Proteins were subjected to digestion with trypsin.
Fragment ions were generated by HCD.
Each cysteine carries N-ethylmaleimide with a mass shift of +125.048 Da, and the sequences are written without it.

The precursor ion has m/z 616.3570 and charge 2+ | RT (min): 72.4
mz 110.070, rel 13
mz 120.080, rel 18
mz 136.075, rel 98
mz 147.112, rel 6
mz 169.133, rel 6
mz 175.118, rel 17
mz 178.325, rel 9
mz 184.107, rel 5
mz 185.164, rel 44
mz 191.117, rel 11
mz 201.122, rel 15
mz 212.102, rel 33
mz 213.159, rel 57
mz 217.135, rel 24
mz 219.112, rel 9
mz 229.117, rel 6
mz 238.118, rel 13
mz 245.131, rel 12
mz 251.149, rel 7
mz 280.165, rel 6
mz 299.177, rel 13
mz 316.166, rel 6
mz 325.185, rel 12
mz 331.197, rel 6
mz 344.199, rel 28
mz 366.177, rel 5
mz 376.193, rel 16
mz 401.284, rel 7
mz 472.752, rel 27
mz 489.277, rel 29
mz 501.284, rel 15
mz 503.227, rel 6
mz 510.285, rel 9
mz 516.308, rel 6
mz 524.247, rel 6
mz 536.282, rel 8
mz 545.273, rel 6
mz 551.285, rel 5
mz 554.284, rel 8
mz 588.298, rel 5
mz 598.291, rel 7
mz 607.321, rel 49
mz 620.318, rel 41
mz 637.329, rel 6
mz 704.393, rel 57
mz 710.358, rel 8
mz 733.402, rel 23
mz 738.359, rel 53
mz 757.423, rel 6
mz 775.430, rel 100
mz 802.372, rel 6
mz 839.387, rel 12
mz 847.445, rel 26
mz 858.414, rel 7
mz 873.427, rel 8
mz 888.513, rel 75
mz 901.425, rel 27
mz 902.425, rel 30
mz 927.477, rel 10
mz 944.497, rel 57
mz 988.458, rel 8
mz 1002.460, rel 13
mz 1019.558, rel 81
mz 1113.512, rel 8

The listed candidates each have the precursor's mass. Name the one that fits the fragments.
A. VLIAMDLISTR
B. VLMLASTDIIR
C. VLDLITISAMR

Answer: B

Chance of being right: 0.99
Assignments: 775.430 -> y7, 1019.558 -> y9, 888.513 -> y8, 213.159 -> b2, 704.393 -> y6, 944.497 -> b9, 185.164 -> a2, 344.199 -> b3, 217.135 -> int. LM-28, 175.118 -> y1, 201.122 -> int. DI-28, 501.284 -> y9-18^2, 245.131 -> int. LM, 510.285 -> y9^2, 401.284 -> y3, 229.117 -> int. DI, 516.308 -> y4, 757.423 -> y7-18, 316.166 -> int. MLA